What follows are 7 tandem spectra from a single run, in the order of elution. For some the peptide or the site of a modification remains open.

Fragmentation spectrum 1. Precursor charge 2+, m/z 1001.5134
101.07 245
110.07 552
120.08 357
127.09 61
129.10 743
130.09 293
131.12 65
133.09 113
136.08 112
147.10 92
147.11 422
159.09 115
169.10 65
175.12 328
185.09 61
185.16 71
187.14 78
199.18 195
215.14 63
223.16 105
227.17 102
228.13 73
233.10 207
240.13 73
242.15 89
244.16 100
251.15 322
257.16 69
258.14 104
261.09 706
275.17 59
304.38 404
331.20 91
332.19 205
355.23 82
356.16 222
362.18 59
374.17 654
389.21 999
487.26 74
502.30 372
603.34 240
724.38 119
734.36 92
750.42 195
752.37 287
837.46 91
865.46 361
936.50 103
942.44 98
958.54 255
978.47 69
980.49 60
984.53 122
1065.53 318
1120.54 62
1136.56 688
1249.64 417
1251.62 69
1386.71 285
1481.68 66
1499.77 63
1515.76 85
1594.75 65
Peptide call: EMLLQHLASNNFTIGGQK selected as M+1, near certain
Chemical formula: C87H141N25O27S
Theoretical neutral mass: 2000.0149 Da
Share of listed intensity explained: 79%
Protein match: Ankyrin repeat domain-containing protein (PCOR1329_LOCUS1235, A0ABN9PAE2)
Ion assignments: 389.21 [y4] | 129.10 [y1-H2O] | 261.09 [b2] | 1136.56 [y11] | 374.17 [b3] | 110.07 [H immonium] | 147.11 [y1] | 1249.64 [y12] | 502.30 [y5] | 865.46 [b7] | 120.08 [F immonium] | 251.15 [int HL] | 1065.53 [y10] | 130.09 [y1-NH3] | 752.37 [b6] | 1386.71 [y13] | 101.07 [Q immonium] | 603.34 [y6] | 356.16 [b3-H2O] | 233.10 [a2] | 332.19 [y3] | 750.42 [y7] | 199.18 [int LL-CO] | 724.38 [a6] | 223.16 [int HL-CO] | 258.14 [y2-NH3] | 936.50 [b8] | 227.17 [int LL] | 734.36 [b6-H2O] | 242.15 [int LQ] | 355.23 [int LLQ] | 187.14 [int TI-CO] | 487.26 [b4] | 228.13 [int IGG] | 257.16 [y2-H2O] | 1251.62 [b11] | 215.14 [int TI] | 1120.54 [b10-NH3] | 275.17 [y2]

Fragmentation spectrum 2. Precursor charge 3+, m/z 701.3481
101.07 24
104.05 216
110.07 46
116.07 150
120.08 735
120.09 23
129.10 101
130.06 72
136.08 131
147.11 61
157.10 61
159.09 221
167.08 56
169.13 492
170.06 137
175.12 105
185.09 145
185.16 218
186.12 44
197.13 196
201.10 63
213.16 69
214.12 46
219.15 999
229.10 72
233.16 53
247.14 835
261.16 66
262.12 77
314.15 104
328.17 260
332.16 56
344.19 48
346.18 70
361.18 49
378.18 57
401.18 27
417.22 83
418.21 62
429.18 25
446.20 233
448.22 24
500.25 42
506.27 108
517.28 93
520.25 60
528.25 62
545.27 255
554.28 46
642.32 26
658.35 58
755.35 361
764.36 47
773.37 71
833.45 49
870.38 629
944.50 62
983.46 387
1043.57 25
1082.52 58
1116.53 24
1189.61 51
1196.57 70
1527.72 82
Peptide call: FVMPVPSFNVIN(deam)GGSHAGNR selected as M+1, toss-up
Ion assignments: 219.15 [a2] | 247.14 [b2] | 120.08 [F immonium] | 870.38 [y9] | 169.13 [int PV-CO] | 983.46 [y10] | 755.35 [y8] | 328.17 [int VMP] | 545.27 [int PSFNV] | 446.20 [int PSFN] | 185.16 [int VI-CO] | 104.05 [M immonium] | 197.13 [int PV] | 185.09 [int PS] | 175.12 [y1] | 314.15 [int PSF-H2O] | 417.22 [y4] | 1527.72 [y15] | 262.12 [int FN] | 229.10 [int MP] | 1196.57 [y12] | 346.18 [y3] | 213.16 [int VI] | 201.10 [int MP-CO] | 157.10 [int PS-CO] | 1082.52 [y11] | 658.35 [int PSFNVI] | 378.18 [b3] | 167.08 [int PS-H2O] | 332.16 [int PSF] | 361.18 [int FNV] | 764.36 [y15++] | 214.12 [int NV] | 554.28 [y5] | 110.07 [H immonium] | 186.12 [int NV-CO]

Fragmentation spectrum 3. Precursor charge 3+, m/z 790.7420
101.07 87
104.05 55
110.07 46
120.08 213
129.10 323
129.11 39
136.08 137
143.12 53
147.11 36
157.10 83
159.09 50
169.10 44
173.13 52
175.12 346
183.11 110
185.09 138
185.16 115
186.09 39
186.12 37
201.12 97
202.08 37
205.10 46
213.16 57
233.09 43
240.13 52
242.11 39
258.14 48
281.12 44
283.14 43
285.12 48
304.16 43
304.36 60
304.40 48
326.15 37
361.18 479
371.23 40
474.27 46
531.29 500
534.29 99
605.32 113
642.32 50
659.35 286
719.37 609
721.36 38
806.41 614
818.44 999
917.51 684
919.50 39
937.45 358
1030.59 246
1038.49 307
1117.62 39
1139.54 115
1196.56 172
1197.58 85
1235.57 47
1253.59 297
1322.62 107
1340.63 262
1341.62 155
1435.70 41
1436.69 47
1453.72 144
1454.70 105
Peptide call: unknown

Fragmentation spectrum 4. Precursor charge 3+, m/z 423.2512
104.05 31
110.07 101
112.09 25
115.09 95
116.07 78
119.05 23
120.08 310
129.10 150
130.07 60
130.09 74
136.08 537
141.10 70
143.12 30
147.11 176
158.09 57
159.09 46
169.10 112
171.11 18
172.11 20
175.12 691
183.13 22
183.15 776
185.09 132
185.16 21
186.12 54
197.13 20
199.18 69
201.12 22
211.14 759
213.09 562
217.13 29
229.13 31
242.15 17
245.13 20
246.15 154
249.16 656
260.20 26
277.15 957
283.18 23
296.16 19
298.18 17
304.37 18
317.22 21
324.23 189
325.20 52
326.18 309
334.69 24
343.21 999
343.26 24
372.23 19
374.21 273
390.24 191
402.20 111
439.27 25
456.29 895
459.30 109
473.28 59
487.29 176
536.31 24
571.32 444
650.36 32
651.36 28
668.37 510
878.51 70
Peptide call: IYIPLPDLPAR, near certain
Chemical formula: C61H98N14O15
Theoretical neutral mass: 1266.7336 Da
Precursor error: -1.4 ppm
Share of listed intensity explained: 84%
Ion assignments: 343.21 [y3] | 277.15 [b2] | 456.29 [y4] | 183.15 [int IP-CO] | 211.14 [int IP] | 175.12 [y1] | 249.16 [a2] | 213.09 [int PD] | 136.08 [Y immonium] | 668.37 [y6] | 571.32 [y5] | 326.18 [y3-NH3] | 374.21 [int YIP] | 390.24 [b3] | 324.23 [int IPL] | 487.29 [b4] | 246.15 [y2] | 185.09 [int PD-CO] | 169.10 [int PA] | 459.30 [a4] | 141.10 [int PA-CO] | 878.51 [y8] | 158.09 [y1-NH3] | 325.20 [y3-H2O] | 650.36 [y6-H2O] | 229.13 [y2-NH3] | 439.27 [y4-NH3] | 112.09 [R-NH3 immonium] | 334.69 [y6++] | 536.31 [int PLPDL] | 172.11 [y3++] | 372.23 [b3-H2O]

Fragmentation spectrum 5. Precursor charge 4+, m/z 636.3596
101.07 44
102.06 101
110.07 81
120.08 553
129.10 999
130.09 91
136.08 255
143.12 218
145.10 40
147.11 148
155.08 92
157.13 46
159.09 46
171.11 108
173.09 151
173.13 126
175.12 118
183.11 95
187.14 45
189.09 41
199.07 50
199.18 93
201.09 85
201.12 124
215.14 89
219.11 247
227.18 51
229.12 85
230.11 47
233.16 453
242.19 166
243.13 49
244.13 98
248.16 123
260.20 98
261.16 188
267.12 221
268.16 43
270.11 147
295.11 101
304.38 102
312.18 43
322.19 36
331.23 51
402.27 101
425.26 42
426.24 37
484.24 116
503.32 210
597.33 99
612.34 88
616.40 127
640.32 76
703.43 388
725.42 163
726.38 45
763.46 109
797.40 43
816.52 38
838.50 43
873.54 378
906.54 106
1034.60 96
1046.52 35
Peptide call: IKPGDTLIEATSGNTGIGLSLTAALK selected as M+1, very likely
Chemical formula: C111H193N29O38
Theoretical neutral mass: 2540.4061 Da
Share of listed intensity explained: 42%
Ion assignments: 129.10 [y1-H2O] | 703.43 [y7] | 873.54 [y9] | 503.32 [y5] | 242.19 [b2] | 725.42 [b7] | 147.11 [y1] | 270.11 [int PGD] | 616.40 [y6] | 484.24 [int PGDTL] | 402.27 [y4] | 102.06 [E immonium] | 244.13 [int TAA] | 260.20 [y2] | 130.09 [y1-NH3] | 612.34 [b6] | 331.23 [y3] | 838.50 [b8] | 816.52 [y8]

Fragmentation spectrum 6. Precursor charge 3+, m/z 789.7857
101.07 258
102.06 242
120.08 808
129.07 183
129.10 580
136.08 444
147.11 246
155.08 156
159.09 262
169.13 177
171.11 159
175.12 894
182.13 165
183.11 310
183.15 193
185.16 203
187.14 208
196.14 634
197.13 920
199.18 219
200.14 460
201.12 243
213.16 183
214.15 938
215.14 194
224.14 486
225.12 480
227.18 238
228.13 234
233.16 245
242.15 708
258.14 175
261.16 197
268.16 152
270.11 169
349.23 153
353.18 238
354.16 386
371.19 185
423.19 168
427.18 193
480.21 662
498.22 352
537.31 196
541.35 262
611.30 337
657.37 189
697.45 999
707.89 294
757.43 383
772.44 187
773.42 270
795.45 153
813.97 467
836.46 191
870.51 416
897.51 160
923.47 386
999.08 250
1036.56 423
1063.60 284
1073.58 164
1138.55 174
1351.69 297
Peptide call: QLESGLLLVTGPYAIN(deam)GVPLRR, very likely
Chemical formula: C107H179N29O31
Theoretical neutral mass: 2366.3322 Da
Precursor error: +1.3 ppm
Share of listed intensity explained: 60%
Protein match: 60S ribosomal protein L6 (PCOR1329_LOCUS73465, A0ABN9X559)
Ion assignments: 697.45 [y6] | 214.15 [a2] | 197.13 [int VP] | 175.12 [y1] | 242.15 [b2] | 224.14 [b2-H2O] | 225.12 [b2-NH3] | 813.97 [y15++] | 136.08 [Y immonium] | 870.51 [y16++] | 354.16 [b3-NH3] | 757.43 [y14++] | 498.22 [b5-NH3] | 611.30 [b6-NH3] | 183.11 [int VT-H2O] | 707.89 [y13++] | 1063.60 [y20++] | 541.35 [y4] | 101.07 [a1] | 999.08 [y19++] | 201.12 [int VT] | 102.06 [E immonium] | 227.18 [int LL] | 353.18 [b3-H2O] | 199.18 [int LL-CO] | 185.16 [int LV-CO] | 657.37 [y12++] | 371.19 [b3] | 213.16 [int LV] | 169.13 [int VP-CO] | 258.14 [int SGL] | 171.11 [int GL] | 155.08 [int GP] | 349.23 [y6++] | 795.45 [y7-NH3]

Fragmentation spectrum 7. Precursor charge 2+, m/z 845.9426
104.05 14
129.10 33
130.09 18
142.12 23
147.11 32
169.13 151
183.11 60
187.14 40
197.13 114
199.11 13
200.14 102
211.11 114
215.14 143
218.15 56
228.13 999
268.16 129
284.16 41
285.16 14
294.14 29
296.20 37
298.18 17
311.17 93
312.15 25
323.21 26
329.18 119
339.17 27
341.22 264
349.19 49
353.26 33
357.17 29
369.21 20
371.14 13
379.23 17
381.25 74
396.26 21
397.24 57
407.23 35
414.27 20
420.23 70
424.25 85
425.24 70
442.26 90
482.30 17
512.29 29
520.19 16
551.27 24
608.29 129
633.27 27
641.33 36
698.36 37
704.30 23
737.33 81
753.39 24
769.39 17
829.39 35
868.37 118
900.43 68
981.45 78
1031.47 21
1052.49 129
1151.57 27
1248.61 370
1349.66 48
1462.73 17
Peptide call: INLTPVALMEGMAMAK selected as M+1, near certain
Chemical formula: C73H128N18O21S3
Theoretical neutral mass: 1688.8664 Da
Share of listed intensity explained: 84%
Ion assignments: 228.13 [b2] | 1248.61 [y12] | 341.22 [b3] | 169.13 [int PV-CO] | 215.14 [int LT] | 268.16 [int PVA] | 1052.49 [y10] | 608.29 [y6] | 329.18 [int NLT] | 868.37 [y8] | 197.13 [int PV] | 211.11 [b2-NH3] | 200.14 [a2] | 311.17 [int NLT-H2O] | 442.26 [b4] | 424.25 [b4-H2O] | 737.33 [y7] | 981.45 [y9] | 381.25 [int PVAL] | 420.23 [y4] | 425.24 [b4-NH3] | 218.15 [y2] | 349.19 [y3] | 1349.66 [y13] | 187.14 [int LT-CO] | 641.33 [int PVALME] | 129.10 [y1-H2O] | 147.11 [y1] | 512.29 [int PVALM] | 1151.57 [y11] | 323.21 [b3-H2O] | 551.27 [y5] | 414.27 [a4] | 369.21 [int TPVA] | 130.09 [y1-NH3] | 1462.73 [y14] | 298.18 [int TPV] | 104.05 [M immonium] | 199.11 [int TP]

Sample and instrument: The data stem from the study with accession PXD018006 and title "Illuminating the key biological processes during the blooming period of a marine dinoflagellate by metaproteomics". Taxon: Prorocentrum donghaiense. The sample: material: cells (field phytoplankton); setting: coastal sea, dinoflagellate bloom area; extract: tryptic peptides, high-pH reversed-phase fraction. Digestion was done with trypsin. MS/MS on Q Exactive HF, fragmentation by HCD.